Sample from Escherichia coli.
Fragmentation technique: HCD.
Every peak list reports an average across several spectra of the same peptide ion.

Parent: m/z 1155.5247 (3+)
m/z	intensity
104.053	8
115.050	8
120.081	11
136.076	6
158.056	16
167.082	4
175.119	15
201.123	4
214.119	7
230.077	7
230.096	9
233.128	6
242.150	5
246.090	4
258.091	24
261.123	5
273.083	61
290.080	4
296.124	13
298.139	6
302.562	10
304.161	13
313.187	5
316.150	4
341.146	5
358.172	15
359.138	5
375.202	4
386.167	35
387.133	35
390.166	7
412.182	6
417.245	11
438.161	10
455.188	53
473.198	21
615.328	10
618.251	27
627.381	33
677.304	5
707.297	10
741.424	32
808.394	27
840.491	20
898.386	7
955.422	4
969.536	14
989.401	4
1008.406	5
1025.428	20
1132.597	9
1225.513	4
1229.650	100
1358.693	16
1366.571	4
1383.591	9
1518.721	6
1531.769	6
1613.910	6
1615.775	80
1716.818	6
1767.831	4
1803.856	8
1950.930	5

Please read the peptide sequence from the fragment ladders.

Precursor at m/z 1155.5247 and 3+, hence neutral mass 3463.552 Da.

The y ladder begins at 19.018 (water plus a proton) and is read from the C-terminus:
y1 175.119: +156.101 = R
y2 304.161: +129.042 = E
y3 417.245: +113.084 = L/I
y5 627.381: +210.136 = possibly L/I + P
y6 741.424: +114.043 = N
y7 840.491: +99.067 = V
y8 969.536: +129.045 = E
y9 1132.597: +163.061 = Y
y10 1229.650: +97.053 = P
y11 1358.693: +129.043 = E
y(n) 1518.721: +160.028 = possibly C + G
y(n) 1615.775: +97.054 = P
y(n) 1716.818: +101.043 = T
y(n) 1803.856: +87.038 = S
y(n) 1950.930: +147.074 = F
Whole peptide (MH+) minus the last y ion: 1513.63 = residues left unassigned

b ions in order from the N-terminus, measured from a proton (1.007):
b1 158.056: +157.049 = N with the terminal +43.01
b2 273.083: +115.027 = D
b3 386.167: +113.084 = L/I
b4 473.198: +87.031 = S
b6 707.297: +234.099 = possibly A + Y, or F + S, or H + P
b(n) 1025.428: +318.131 = residues left unassigned
b(n) 1383.591: +358.163 = residues left unassigned

From b 1383.591, y 1950.930 and the neutral mass: 131.05 = M

Result: (+43.01)-NDLS(234.099 Da)(318.131 Da)(358.163 Da)MFSTP(160.028 Da)EPYEVN(210.136 Da)LER, incomplete where a mass is shown. L is written for L/I.

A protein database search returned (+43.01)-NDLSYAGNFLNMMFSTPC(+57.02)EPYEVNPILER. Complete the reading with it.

YA weighs 234.100, for the gap of 234.099.
GNF weighs 318.133, for the gap of 318.131.
LNM weighs 358.167, for the gap of 358.163.
C(+57.02) weighs 160.031, for the gap of 160.028.
PI weighs 210.137, for the gap of 210.136.
The peptide's calculated mass is 3463.552 Da.

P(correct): 0.99
Assigned peaks: 104.053: immonium M, 120.081: immonium F, 136.076: immonium Y, 158.056: b1, 175.119: y1, 201.123: int(LS), 214.119: int(VN), 230.096: int(PC(+57.02)-CO), 233.128: int(PY-CO), 246.090: int(NM), 258.091: int(PC(+57.02)), 261.123: int(PY), 273.083: b2, 290.080: int(C(+57.02)E), 298.139: int(DLS-H2O), 304.161: y2, 316.150: int(DLS), 358.172: a3, 359.138: int(TPC(+57.02)), 375.202: int(NFL), 386.167: b3, 387.133: int(PC(+57.02)E), 390.166: int(EPY), 417.245: y3, 455.188: b4-H2O, 473.198: b4, 615.328: y10++, 618.251: b5-H2O, 627.381: y5, 707.297: b6, 741.424: y6, 808.394: y13++, 840.491: y7, 969.536: y8, 1008.406: b9-NH3, 1025.428: b9, 1132.597: y9, 1229.650: y10, 1358.693: y11, 1366.571: b12-NH3, 1383.591: b12, 1518.721: y12, 1615.775: y13, 1716.818: y14, 1803.856: y15, 1950.930: y16